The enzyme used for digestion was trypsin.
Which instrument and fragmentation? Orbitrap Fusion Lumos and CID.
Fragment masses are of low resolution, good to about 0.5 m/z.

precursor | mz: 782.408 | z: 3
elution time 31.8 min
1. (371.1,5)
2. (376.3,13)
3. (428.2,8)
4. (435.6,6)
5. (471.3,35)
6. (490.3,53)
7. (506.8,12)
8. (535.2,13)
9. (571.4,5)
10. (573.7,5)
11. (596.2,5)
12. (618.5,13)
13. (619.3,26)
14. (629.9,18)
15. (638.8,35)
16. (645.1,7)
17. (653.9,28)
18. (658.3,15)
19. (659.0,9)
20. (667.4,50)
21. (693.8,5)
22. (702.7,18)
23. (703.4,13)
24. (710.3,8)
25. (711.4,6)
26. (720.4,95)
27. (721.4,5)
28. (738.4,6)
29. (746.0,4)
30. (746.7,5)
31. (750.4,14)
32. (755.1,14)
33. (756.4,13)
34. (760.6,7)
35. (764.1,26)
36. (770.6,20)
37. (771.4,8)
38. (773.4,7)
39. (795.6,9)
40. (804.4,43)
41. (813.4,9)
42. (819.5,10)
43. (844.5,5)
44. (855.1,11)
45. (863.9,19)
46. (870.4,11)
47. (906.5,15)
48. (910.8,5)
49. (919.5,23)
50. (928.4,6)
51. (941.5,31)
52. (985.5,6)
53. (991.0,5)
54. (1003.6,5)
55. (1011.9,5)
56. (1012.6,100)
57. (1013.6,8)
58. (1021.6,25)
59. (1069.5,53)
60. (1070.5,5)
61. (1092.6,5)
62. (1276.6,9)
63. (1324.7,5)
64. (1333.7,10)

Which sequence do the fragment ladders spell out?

Charge 3+ and m/z 782.408 put the neutral mass of the precursor at 2344.202 Da.

From the C-terminus, the y series, with water plus one proton (19.018) as its origin:
y1 376.3: +357.3 = K(+229.16)
y2 490.3: +114.0 = N
y3 619.3: +129.0 = E
y4 720.4: +101.1 = T
y5 819.5: +99.1 = V
y6 906.5: +87.0 = S
y7 1021.6: +115.1 = D
y8 1092.6: +71.0 = A
y10 1276.6: +184.0 = a gap (could be A + L/I, or P + S, in either order)
y11 1333.7: +57.1 = G
From the last y ion to the intact peptide (MH+): 1011.5 = a stretch that the mass alone does not identify

Here is the b series, read from the N-terminus and starting from a proton (1.007):
b(n) 571.4: +570.4 = a stretch that the mass alone does not identify
b(n) 756.4: +185.0 = a gap (could be A + N, or G + Q, in either order)
b(n) 870.4: +114.0 = N
b(n) 941.5: +71.1 = A
b(n) 1012.6: +71.1 = A
b(n) 1069.5: +56.9 = G
b(n) 1324.7: +255.2 = a gap (could be R + V, in either order)

Together the steps give <570.4><185.0>NAAG<184.0>ADSVTENK(tmt), with each open stretch written as its mass.

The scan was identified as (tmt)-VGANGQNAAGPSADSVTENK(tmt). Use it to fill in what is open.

570.4: (tmt)-VGAN, 570.333 by calculation
185.0: GQ, 185.080 by calculation
184.0: PS, 184.085 by calculation
The peptide's calculated mass is 2344.202 Da.

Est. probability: 99%
Peaks accounted for:
mz,ion
1012.6,b9
720.4,y4
1069.5,b10
490.3,y2
667.4,y11++
804.4,b16-H2O++
638.8,y10++
471.3,b8++
941.5,b8
653.9,b13-H2O++
619.3,y3
764.1,b15++
1021.6,y7
919.5,b18-H2O++
863.9,b17++
629.9,y10-H2O++
702.7,y12++
906.5,y6
658.3,y11-H2O++
755.1,b15-H2O++
756.4,b6
535.2,b10++
376.3,y1
618.5,b12-H2O++
506.8,b9++
855.1,b17-H2O++
870.4,b7
819.5,y5
1333.7,y11
813.4,b16++
795.6,y14++
1276.6,y10
1013.6,b9 M+1
928.4,b18++
985.5,b19++
1003.6,y7-H2O
693.8,y12-H2O++
1092.6,y8
571.4,b4
1070.5,b10 M+1
1324.7,b13
721.4,y4 M+1